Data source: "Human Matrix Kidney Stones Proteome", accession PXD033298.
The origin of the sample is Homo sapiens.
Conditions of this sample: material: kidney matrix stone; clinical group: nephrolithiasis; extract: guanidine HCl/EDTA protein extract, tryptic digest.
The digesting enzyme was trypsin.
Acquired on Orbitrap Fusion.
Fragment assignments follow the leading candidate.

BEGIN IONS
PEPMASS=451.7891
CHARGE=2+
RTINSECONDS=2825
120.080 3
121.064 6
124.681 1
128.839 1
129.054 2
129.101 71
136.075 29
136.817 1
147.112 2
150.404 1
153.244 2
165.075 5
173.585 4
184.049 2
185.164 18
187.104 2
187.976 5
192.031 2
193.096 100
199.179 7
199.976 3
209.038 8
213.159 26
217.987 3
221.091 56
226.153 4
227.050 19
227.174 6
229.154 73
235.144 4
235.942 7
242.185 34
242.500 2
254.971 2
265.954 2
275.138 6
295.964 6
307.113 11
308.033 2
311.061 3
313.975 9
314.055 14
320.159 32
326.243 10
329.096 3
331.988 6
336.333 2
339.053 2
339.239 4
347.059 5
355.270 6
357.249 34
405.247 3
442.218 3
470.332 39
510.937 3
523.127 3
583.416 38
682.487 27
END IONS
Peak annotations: 229.154 y_2 +PL, 357.249 y_3 +K, 470.332 y_4 +I, 583.416 y_5 +I, 682.487 y_6 +V, 221.091 b_2 +GY, 320.159 b_3 +V, 339.239 y_3-H2O, 193.096 a_2, 185.164 internal-VI-CO, 199.179 internal-II-CO, 213.159 internal-VI, 226.153 internal-KP, 227.174 internal-II, 242.185 internal-IK, 326.243 internal-VII, 355.270 internal-IIK, 136.075 imm Y
Best hit: GYVIIKPL
Posterior probability: 98%
Competing matches: none
Calculated monoisotopic mass: 901.5637 Da; Precursor error: -0.0 ppm; Intensity explained: 69%; Bonds covered: 5 of 7; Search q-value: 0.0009; Cleavage: one end was not made by the enzyme